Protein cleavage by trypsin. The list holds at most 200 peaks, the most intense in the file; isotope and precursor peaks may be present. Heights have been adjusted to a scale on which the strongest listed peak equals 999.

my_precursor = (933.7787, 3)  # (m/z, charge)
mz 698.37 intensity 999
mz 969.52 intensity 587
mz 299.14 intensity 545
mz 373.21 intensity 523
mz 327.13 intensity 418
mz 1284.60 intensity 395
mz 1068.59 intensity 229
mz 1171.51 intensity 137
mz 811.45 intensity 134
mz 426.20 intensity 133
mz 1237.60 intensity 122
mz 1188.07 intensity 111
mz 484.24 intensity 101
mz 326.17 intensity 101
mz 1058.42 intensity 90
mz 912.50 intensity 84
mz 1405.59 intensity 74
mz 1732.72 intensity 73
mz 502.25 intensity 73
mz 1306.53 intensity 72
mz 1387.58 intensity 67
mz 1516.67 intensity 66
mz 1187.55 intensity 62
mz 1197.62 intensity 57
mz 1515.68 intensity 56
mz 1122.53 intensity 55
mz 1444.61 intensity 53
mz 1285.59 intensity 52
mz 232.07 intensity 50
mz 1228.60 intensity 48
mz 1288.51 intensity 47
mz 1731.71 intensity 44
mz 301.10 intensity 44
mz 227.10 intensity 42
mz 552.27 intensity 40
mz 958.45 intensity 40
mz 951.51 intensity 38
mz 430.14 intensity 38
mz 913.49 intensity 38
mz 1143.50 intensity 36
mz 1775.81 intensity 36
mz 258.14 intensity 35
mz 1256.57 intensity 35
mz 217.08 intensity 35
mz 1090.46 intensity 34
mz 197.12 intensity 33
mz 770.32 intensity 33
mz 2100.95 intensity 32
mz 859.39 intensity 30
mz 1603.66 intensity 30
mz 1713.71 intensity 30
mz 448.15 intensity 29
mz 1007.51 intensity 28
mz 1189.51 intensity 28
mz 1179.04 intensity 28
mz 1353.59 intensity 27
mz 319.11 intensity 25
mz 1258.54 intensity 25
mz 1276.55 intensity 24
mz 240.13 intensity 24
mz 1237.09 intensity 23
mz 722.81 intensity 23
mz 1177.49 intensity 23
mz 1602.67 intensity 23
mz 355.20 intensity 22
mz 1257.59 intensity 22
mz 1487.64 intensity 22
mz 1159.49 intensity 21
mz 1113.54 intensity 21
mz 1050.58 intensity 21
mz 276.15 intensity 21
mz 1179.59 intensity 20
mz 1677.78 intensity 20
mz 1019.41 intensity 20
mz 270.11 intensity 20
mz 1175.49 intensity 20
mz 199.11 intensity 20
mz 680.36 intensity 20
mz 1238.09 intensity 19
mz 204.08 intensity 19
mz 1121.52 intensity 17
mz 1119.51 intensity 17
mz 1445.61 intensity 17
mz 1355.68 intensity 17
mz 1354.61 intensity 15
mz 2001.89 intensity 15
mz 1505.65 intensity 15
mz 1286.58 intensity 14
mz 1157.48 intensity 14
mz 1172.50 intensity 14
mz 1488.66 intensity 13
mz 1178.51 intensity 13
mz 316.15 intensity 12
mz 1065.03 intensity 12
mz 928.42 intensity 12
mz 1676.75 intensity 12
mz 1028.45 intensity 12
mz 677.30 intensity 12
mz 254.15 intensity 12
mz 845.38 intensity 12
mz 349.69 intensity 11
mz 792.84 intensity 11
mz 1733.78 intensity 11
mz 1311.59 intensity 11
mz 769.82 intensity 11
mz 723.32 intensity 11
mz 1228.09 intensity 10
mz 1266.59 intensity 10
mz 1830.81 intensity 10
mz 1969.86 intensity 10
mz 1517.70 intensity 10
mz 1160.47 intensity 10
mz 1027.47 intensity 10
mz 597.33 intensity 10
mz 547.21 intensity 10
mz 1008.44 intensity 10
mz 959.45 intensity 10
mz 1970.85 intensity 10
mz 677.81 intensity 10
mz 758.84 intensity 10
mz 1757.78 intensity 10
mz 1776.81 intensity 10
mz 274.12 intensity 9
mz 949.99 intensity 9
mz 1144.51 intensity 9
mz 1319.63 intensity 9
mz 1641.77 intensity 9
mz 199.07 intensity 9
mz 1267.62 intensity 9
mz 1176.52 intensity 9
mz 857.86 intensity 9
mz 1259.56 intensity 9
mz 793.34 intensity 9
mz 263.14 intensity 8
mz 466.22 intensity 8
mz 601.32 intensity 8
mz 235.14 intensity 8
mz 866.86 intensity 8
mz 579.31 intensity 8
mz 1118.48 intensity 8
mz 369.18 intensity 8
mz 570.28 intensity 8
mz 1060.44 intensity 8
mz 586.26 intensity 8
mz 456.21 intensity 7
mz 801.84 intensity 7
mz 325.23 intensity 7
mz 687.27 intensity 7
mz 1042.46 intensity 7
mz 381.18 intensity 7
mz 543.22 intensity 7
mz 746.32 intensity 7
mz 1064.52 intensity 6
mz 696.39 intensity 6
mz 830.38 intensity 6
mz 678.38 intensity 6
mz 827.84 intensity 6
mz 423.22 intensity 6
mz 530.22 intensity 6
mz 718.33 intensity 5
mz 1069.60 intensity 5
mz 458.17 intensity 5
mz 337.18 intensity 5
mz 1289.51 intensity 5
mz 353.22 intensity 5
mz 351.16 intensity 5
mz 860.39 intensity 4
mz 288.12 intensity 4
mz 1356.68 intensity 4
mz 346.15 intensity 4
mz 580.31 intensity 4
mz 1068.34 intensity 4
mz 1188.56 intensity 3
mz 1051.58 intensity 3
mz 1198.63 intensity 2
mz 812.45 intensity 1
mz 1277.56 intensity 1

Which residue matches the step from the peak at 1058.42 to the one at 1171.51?
The difference is 113.09, which corresponds to leucine or isoleucine (L/I), residue mass 113.08.

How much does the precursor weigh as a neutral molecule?
From (m/z − 1.00728) × 3 we get 2798.314 Da.

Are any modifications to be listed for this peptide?
The answer is yes: carbamidomethylation on C11.

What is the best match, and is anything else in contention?
YYVMDDDRIIC(+57.02)ASEVGTIPVEPEK
Certainty: 0.99

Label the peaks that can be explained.
199.07 [internal SE-H2O], 199.11 [internal EP-CO], 204.08 [internal C(+57.02)A-CO], 217.08 [internal SE], 227.10 [internal EP], 232.07 [internal C(+57.02)A], 235.14 [internal YV-CO], 258.14 [y(2)-H2O+], 263.14 [internal YV], 270.11 [internal ASE-H2O], 274.12 [internal IC(+57.02)], 276.15 [y(2)+], 288.12 [internal ASE], 299.14 [a(2)+], 301.10 [internal C(+57.02)AS-H2O], 316.15 [internal SEV], 319.11 [internal C(+57.02)AS], 326.17 [internal PVE], 327.13 [b(2)+], 349.69 [y(6)++], 355.20 [y(3)-H2O+], 373.21 [y(3)+], 423.22 [internal PVEP], 426.20 [b(3)+], 448.15 [internal C(+57.02)ASE], 484.24 [y(4)-H2O+], 502.25 [y(4)+], 552.27 [internal PVEPE], 586.26 [b(9)++], 601.32 [y(5)+], 680.36 [y(6)-H2O+], 698.37 [y(6)+], 722.81 [b(11)++], 792.84 [b(13)-H2O++], 793.34 [b(13)-NH3++], 801.84 [b(13)++], 811.45 [y(7)+], 812.45 [y(7)+ iso1], 857.86 [b(14)-NH3++], 912.50 [y(8)+], 951.51 [y(9)-H2O+], 969.52 [y(9)+], 1050.58 [y(10)-H2O+], 1051.58 [y(10)-H2O+ iso1], 1058.42 [b(8)+], 1068.59 [y(10)+], 1069.60 [y(10)+ iso1], 1113.54 [y(20)-NH3++], 1143.50 [a(9)+], 1144.51 [a(9)+ iso1], 1171.51 [b(9)+], 1172.50 [b(9)+ iso1], 1179.04 [y(21)-NH3++], 1197.62 [y(11)+], 1198.63 [y(11)+ iso1], 1228.09 [y(22)-H2O++], 1228.60 [y(22)-NH3++], 1237.09 [y(22)++], 1266.59 [b(10)-H2O+], 1284.60 [b(10)+], 1285.59 [b(10)+ iso1], 1444.61 [b(11)+], 1445.61 [b(11)+ iso1], 1713.71 [b(14)-H2O+], 1830.81 [b(15)+]

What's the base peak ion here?
At m/z 698.37: y(6)+, corresponding to the last 6 residues (PVEPEK), charge 1+.

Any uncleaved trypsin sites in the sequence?
The peptide has 1, after R8.

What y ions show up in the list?
y2, y3, y4, y5, y6, y7, y8, y9, y10, y11 and y22.

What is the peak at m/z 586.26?
The peak at m/z 586.26 comes from b(9)++, that is, the first 9 residues (YYVMDDDRI), charge 2+.